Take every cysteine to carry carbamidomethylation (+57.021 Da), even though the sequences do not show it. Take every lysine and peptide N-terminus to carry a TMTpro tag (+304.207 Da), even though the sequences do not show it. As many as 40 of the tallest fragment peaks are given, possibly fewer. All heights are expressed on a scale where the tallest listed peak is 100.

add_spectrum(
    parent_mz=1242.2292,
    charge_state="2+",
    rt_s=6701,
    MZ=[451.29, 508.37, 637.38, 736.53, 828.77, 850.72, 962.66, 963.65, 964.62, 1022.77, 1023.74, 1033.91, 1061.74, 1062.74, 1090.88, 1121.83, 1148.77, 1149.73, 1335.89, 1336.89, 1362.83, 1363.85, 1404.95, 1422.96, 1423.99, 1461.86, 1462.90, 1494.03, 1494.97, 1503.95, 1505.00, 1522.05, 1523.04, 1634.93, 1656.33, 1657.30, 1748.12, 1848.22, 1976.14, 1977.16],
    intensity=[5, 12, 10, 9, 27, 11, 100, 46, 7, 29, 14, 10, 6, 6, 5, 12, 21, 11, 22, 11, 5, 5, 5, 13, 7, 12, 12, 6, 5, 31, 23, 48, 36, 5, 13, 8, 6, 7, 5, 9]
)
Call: IKGDVDVSVPEVEGK (prob. 99%)
Mods: only the fixed ones
Formula: C92[13C]21H190N20[15N]6O34
Precursor error: -1.0 ppm
Intensity explained: 82%
Source protein: Neuroblast differentiation-associated protein AHNAK (AHNAK, Q09666)
Neutral mass: 2482.444 Da
Residues whose order the peaks leave open: G3-D4, D6-V7, P10-E11
Ions assigned:
y6: 962.66
b9: 1522.05
y6 iso1: 963.65
b9 iso1: 1523.04
b9-H2O: 1503.95
b4: 1022.77
b7: 1335.89
y8: 1148.77
b4 iso1: 1023.74
b8: 1422.96
y11: 1461.86
y11 iso1: 1462.90
y2: 508.37
b5: 1121.83
y8 iso1: 1149.73
b2: 850.72
b7 iso1: 1336.89
y3: 637.38
y14++: 1033.91
y4: 736.53
b8 iso1: 1423.99
y7: 1061.74
a9: 1494.03
b11: 1748.12
b13: 1976.14
y10: 1362.83
y1: 451.29
b8-H2O: 1404.95
y10 iso1: 1363.85

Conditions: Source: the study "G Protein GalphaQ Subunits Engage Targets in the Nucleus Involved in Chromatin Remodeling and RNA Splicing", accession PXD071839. The sample was sourced from Homo sapiens. Sample details: strain: HEK293A; material: cells; extract: streptavidin pulldown of biotinylated proteins; multiplexed conditions: Galphaq(Q209L)-TurboID, Galphaq(wild type)-TurboID, TurboID-CaaX control. Proteolytic enzyme: trypsin. Which instrument and fragmentation? Orbitrap Fusion and CID. Fragment m/z values are accurate only to about 0.5.